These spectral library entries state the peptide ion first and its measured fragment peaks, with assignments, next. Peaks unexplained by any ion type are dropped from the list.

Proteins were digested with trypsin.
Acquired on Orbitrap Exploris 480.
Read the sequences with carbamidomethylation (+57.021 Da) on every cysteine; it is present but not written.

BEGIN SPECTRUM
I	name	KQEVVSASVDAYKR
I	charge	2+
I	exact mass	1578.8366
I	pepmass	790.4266
m/z, RelativeIntensity, Ion
175.119, 35, y1
537.314, 26, y4
909.477, 39, y8
996.514, 80, y9
1095.581, 88, y10
1194.640, 45, y11
1323.704, 100, y12
1451.735, 28, y13
END SPECTRUM
Match probability: 99%

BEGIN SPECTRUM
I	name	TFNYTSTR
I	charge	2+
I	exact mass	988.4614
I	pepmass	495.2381
m/z, RelativeIntensity, Ion
120.080, 18, immonium F
158.094, 4, y1-NH3
175.119, 9, y1
221.128, 100, a2
249.123, 10, b2
262.118, 4, FN internal
363.202, 7, y3
464.246, 14, y4
627.308, 19, y5
724.327, 12, y6-NH3
741.351, 73, y6
END SPECTRUM
Match probability: 99%